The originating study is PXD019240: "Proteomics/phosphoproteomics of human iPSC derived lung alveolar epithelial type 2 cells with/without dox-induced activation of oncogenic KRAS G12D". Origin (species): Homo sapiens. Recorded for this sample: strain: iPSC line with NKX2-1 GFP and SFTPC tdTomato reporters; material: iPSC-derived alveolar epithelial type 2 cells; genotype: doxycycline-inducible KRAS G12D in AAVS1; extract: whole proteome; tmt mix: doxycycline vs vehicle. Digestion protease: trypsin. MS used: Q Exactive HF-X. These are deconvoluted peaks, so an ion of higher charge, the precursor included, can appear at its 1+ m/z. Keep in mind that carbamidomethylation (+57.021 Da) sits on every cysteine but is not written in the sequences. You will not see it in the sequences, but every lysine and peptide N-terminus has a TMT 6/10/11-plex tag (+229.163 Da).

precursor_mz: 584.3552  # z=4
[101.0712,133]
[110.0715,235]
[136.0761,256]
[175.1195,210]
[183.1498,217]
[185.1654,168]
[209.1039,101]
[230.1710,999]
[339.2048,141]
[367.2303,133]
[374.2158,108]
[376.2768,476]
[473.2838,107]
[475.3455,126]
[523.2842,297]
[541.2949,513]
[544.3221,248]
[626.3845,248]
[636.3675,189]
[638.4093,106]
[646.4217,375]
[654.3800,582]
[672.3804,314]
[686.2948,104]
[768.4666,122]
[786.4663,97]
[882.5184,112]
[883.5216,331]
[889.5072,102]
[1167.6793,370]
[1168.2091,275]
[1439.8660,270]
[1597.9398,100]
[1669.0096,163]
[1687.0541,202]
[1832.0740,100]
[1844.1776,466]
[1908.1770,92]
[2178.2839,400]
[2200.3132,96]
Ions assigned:
imm. Y 136.0761
cleaved tag 230.1710
y1 376.2768
y2 475.3455
y3 638.4093
b8 1439.8660
b10 1597.9398
Candidate: LELKERPDTGVYVK
Confidence: 90%
Mods: only the fixed ones; Elemental formula: C98[13C]12H183N22[15N]3O29; Calculated monoisotopic mass: 2333.3927 Da; Mass error: -0.4 ppm; Explained intensity: 24%; Backbone bonds with an ion: 5 of 13; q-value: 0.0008; Protein: Kinesin-like protein KIF3B (KIF3B, O15066); Location: 164-177; Measured neutral mass: 2333.392 Da; Residues the ladder does not order: L1-D8, T9-G10